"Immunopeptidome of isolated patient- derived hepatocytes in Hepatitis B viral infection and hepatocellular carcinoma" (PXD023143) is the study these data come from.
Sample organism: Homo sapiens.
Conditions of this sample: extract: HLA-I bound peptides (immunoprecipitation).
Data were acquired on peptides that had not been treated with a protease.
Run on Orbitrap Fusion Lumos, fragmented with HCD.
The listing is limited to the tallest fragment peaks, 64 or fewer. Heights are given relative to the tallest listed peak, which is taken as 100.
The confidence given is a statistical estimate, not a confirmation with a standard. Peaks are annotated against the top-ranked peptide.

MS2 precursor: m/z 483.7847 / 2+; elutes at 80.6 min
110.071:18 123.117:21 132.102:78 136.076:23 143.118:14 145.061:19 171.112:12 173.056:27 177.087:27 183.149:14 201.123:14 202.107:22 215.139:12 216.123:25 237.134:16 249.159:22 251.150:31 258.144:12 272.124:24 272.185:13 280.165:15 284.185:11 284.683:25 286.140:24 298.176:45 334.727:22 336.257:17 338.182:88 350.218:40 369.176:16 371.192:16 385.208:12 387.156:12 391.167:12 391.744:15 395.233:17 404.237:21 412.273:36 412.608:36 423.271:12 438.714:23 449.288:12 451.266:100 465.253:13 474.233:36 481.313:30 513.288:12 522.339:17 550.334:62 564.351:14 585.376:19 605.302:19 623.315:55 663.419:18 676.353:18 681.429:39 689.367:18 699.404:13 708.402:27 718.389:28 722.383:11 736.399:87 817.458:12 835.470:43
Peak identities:
mz,ion
132.10,y1 +I
481.31,y4 +HLV
681.43,y6 +TV
173.06,b2 +DG
286.14,b3 +L
623.32,b6 +TVH
736.40,b7 +L
835.47,b8 +V
663.42,y6-H2O
369.18,b4-H2O
605.30,b6-H2O
718.39,b7-H2O
817.46,b8-H2O
145.06,a2
258.14,a3
708.40,a7
338.18,int. TVH
350.22,int. VHL
449.29,int. VHLV
451.27,int. LTVH
110.07,Imm-H
Candidates: {"DGLTVHLVI": "high, 99%"}
Mods: none | Calculated monoisotopic mass: 965.5546 Da | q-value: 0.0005 | Precursor neutral mass: 965.555 Da